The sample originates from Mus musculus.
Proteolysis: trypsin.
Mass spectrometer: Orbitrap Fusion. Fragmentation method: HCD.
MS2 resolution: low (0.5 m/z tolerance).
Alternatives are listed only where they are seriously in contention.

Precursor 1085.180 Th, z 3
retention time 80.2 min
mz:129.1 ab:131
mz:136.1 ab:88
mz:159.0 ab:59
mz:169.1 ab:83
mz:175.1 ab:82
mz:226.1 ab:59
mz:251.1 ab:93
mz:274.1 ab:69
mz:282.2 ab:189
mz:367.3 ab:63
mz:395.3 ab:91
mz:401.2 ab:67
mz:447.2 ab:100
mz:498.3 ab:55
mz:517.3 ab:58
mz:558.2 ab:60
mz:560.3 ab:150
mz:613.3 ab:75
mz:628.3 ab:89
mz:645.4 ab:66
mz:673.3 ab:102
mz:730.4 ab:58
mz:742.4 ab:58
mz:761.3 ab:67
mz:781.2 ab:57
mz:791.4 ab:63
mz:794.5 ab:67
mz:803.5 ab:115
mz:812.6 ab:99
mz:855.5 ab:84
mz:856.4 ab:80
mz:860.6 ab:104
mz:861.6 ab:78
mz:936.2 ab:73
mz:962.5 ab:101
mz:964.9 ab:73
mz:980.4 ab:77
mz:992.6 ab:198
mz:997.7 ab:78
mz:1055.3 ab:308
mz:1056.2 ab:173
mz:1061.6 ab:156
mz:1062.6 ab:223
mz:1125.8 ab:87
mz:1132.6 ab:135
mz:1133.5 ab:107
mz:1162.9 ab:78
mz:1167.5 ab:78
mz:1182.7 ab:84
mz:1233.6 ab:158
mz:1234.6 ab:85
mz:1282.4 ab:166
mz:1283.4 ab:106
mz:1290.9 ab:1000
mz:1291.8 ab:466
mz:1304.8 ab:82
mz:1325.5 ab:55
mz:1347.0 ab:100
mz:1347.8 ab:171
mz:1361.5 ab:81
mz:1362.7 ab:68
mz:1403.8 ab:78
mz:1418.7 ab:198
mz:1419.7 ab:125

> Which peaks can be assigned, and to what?
175.1 -> y1, 401.2 -> y3, 730.4 -> y6, 1061.6 -> y9, 1132.6 -> y10, 1233.6 -> y11, 1304.8 -> y12, 1361.5 -> y13, 1418.7 -> y14, 1325.5 -> y25++, 517.3 -> b5, 367.3 -> b7++, 812.6 -> b15++, 1403.8 -> y27-H2O++, 803.5 -> b15-H2O++, 1167.5 -> a11, 1133.5 -> y10 isotope, 1234.6 -> y11 isotope, 1419.7 -> y14 isotope

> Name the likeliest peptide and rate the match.
EKTASSETTMEEELGLVGGATADDTEAELIR [secure, 99%]

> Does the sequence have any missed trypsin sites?
Missed after K2; count 1.

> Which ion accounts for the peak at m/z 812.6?
At m/z 812.6 the ion is b15++, which denotes the first 15 residues (EKTASSETTMEEELG), charge 2+.